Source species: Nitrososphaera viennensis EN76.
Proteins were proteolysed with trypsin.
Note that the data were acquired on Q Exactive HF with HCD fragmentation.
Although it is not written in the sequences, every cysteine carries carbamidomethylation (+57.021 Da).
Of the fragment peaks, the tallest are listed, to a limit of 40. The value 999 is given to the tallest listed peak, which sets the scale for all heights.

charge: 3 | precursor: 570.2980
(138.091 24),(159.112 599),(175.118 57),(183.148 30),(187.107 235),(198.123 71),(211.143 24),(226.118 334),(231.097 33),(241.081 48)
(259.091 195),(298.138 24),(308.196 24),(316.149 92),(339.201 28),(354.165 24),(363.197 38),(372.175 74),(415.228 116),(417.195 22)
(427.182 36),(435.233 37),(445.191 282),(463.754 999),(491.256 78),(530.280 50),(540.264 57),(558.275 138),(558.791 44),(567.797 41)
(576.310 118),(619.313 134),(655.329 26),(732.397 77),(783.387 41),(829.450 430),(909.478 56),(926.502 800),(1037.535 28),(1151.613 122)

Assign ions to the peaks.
{"175.118": "y(1)", "363.197": "y(3)", "491.256": "y(4)", "619.313": "y(5)", "732.397": "y(6)", "829.450": "y(7)", "415.228": "y(7)++", "926.502": "y(8)", "463.754": "y(8)++", "1151.613": "y(10)", "576.310": "y(10)++", "187.107": "b(2)", "316.149": "b(3)", "445.191": "b(4)", "558.275": "b(5)", "655.329": "b(6)", "783.387": "b(7)", "909.478": "y(8)-NH3", "1037.535": "y(9)-NH3", "567.797": "y(10)-NH3++", "298.138": "b(3)-H2O", "427.182": "b(4)-H2O", "540.264": "b(5)-H2O", "159.112": "a(2)", "417.195": "a(4)", "530.280": "a(5)", "183.148": "int. IP-CO", "198.123": "int. PQ-CO", "211.143": "int. IP", "226.118": "int. PQ", "231.097": "int. EE-CO", "241.081": "int. EE-H2O", "259.091": "int. EE", "308.196": "int. PPL", "339.201": "int. IPQ", "354.165": "int. EEI-H2O", "372.175": "int. EEI"}

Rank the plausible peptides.
  SVEEIPQPPLQQSTR (0.99)

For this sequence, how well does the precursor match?
Error -4.1 ppm vs. calculated m/z 570.3003.

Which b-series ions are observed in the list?
b2, b3, b4, b5, b6 and b7.